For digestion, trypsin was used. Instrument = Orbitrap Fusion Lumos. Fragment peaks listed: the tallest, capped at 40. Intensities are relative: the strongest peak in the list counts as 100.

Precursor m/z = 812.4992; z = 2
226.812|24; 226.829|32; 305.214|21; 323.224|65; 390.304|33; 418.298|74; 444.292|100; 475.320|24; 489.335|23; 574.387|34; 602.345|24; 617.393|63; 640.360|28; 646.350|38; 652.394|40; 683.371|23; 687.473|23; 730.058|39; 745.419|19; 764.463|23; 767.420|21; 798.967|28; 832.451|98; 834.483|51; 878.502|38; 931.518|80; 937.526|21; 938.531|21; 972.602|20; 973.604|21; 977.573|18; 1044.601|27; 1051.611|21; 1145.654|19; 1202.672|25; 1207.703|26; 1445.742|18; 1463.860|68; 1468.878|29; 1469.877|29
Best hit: [+304.2071]-IGVLGLN[+0.9840]GSGK[+304.2071]
Posterior probability: 99%
Chemical formula: C60[13C]14H128N14[15N]4O21 | Precursor error: -0.9 ppm | Backbone bonds with an ion: 6 of 10 | Protein: Energy-dependent translational throttle protein EttA (ettA, Q6MNC7) | Measured neutral mass: 1622.984 Da | Stretches of unproven order: G5-L6, G8-K11
Interpreted peaks:
b1: 418.30
y4: 652.39
b3: 574.39
a1: 390.30
b2: 475.32
b4: 687.47
cleaved tag: 305.21
y7 isotope: 938.53
b7 isotope: 973.60
y7: 937.53
y5: 767.42
b7: 972.60